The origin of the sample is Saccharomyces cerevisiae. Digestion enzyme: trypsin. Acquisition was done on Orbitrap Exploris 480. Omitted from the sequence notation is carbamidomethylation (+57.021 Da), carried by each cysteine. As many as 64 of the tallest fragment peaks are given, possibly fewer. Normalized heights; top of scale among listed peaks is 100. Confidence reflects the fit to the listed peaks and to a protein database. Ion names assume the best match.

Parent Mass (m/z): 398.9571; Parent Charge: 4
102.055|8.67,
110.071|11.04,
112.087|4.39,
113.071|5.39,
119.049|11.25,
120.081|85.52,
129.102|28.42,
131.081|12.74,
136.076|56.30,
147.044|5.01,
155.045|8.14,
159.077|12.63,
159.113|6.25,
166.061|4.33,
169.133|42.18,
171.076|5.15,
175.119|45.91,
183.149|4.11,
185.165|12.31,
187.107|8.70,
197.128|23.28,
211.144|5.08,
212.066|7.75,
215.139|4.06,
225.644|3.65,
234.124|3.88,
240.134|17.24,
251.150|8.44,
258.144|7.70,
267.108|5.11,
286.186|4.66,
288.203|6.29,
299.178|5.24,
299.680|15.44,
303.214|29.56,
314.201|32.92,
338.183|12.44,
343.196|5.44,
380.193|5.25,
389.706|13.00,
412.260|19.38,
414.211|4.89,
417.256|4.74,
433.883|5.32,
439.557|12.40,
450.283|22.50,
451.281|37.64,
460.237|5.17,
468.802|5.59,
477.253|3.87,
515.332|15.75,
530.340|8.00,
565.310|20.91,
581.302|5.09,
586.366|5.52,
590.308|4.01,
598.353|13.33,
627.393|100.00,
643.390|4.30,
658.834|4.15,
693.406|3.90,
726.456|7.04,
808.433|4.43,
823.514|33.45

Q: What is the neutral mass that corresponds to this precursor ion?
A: 1591.799 Da. Working: subtract the proton mass 1.00728 from the m/z, then multiply by 4.

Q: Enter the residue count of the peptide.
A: Its length is 12 residues.

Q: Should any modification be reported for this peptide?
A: None.

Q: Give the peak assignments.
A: 175.12 [y1]; 338.18 [y2]; 565.31 [y4]; 693.41 [y5]; 808.43 [y6]; 590.31 [y9^2]; 658.83 [y10^2]; 439.56 [y10^3]; 477.25 [y11^3]; 414.21 [b3]; 460.24 [y7-18^2]; 581.30 [y9-18^2]; 380.19 [int LHE]; 102.06 [imm(E)]; 110.07 [imm(H)]; 112.09 [imm(R-17)]; 136.08 [imm(Y)]

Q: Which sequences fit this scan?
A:
1. YLHELEDKNLYR 99%
Probable second peptide in the scan: ASVIPVPLNKR, 3+, precursor 398.58. Ions: 159.08 [b2]; 258.14 [b3]; 303.21 [y2]; 417.26 [y3]; 530.34 [y4]; 627.39 [y5]; 823.51 [y7]